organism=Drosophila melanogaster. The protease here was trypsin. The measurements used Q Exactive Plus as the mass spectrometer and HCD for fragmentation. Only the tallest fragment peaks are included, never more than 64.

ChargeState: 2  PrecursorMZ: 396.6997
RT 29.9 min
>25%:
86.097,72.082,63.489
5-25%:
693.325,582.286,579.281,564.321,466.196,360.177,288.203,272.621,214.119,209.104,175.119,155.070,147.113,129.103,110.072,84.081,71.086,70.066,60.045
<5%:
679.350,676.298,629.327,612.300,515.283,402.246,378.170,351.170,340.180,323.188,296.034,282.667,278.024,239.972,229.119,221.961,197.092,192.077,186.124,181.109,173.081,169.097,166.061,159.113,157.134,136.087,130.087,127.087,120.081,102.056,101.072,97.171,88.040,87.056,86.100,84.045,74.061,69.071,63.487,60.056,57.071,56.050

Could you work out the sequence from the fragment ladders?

The uncharged mass of the precursor at m/z 396.6997 (2+) is 791.385 Da.

Here is the y series, read from the C-terminus and starting from water plus a proton (19.018):
y1 147.113: +128.095 = K
y3 351.170: +204.057 = a gap that may be G + M(+15.99) (this step gives no order)
y4 466.196: +115.026 = D
y5 579.281: +113.085 = L/I
y6 693.325: +114.044 = N
Final y -> MH+: 99.07 = V

What the steps support is VNLD[204.057 Da]K; they leave the rest open. L is written for L/I.

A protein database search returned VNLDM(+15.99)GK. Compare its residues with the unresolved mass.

- M(+15.99)G: calculated 204.057, observed 204.057
Peptide mass: 791.385 Da (calculated).

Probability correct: 0.99
Assignments:
- 72.082: Imm-V
- 84.081: Imm-K-NH3
- 86.097: Imm-L/I
- 87.056: Imm-N
- 88.040: Imm-D
- 129.103: y1-H2O
- 130.087: y1-NH3
- 147.113: y1
- 186.124: a2
- 197.092: b2-NH3
- 214.119: b2
- 229.119: internal-LD
- 351.170: y3
- 466.196: y4
- 515.283: y5-CH4SO
- 579.281: y5
- 582.286: b6-CH4SO
- 629.327: y6-CH4SO
- 676.298: y6-NH3
- 693.325: y6